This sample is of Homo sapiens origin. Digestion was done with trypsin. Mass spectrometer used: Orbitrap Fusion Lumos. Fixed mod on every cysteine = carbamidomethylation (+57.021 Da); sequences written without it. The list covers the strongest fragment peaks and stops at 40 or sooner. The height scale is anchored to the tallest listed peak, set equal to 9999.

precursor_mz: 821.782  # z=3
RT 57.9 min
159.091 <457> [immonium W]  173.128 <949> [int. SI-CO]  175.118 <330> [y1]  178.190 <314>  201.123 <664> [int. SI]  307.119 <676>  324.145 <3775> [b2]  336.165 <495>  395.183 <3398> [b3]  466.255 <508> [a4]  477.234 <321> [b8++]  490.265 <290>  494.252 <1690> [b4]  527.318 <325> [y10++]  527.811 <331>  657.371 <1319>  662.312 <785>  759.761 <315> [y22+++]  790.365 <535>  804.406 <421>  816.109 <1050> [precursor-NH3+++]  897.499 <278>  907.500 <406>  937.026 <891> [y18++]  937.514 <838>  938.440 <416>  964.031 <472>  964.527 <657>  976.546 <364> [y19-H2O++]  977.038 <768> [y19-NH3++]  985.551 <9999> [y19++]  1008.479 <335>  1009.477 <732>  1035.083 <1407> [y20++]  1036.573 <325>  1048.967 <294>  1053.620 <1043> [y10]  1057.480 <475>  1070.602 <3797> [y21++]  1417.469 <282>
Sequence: WHAVPPQHTLGSVPGSSIALRPR
Estimated confidence: strong, 90%
Modified residues: none | Elemental formula: C111H175N35O29 | Intensity explained: 75% | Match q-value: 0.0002 | From protein: Chondroitin sulfate proteoglycan 5 (CSPG5, O95196) | Protein positions: 320-342 | Organism: Homo sapiens